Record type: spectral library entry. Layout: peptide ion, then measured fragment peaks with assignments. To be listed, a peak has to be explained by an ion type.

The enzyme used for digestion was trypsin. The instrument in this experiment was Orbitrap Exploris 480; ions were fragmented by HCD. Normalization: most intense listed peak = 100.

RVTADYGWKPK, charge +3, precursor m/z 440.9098
120.082	4	b2-NH3++
129.103	41	y1-H2O
129.115	2	a1
130.087	3	y1-NH3
136.076	79	immonium Y
147.114	5	y1
159.093	14	immonium W
216.114	2	internal-GW-CO
226.157	7	y2-H2O
244.111	2	internal-GW
244.167	21	y2
256.178	3	b2
279.675	3	y4++
308.188	6	y5++
315.184	3	internal-WK
339.218	4	b3-H2O
354.252	2	y3-H2O
357.229	8	b3
372.208	3	internal-GWK
372.263	10	y3
389.719	10	y6++
400.270	4	a4
407.175	2	internal-YGW
428.265	19	b4
434.906	3	p-H2O+++
526.268	3	b5-NH3
543.292	100	b5
558.344	10	y4
615.364	33	y5
706.355	5	b6
745.368	3	b7-H2O
763.378	10	b7
778.433	5	y6
893.449	2	y7
921.458	2	a8
949.463	4	b8
Assignment confidence: 0.99

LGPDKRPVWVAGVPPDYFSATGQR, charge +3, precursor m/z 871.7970
120.082	1	immonium F
136.076	2	immonium Y
143.119	2	a2
159.093	2	immonium W
171.114	2	b2
175.120	2	y1
213.089	2	internal-PD
310.142	1	internal-PPD
383.194	2	b4
525.307	2	b9++
571.266	5	y10++
574.835	5	b10++
610.351	3	b11++
619.316	3	y6
619.797	100	y11++
638.867	19	b12++
688.399	15	b13++
736.926	2	b14++
766.388	2	y7
929.453	5	y8
1044.488	3	y9
1049.601	2	b9
1141.534	15	y10
1238.586	41	y11
1276.725	3	b12
1375.792	23	b13
1465.703	2	y14
Assignment confidence: 0.99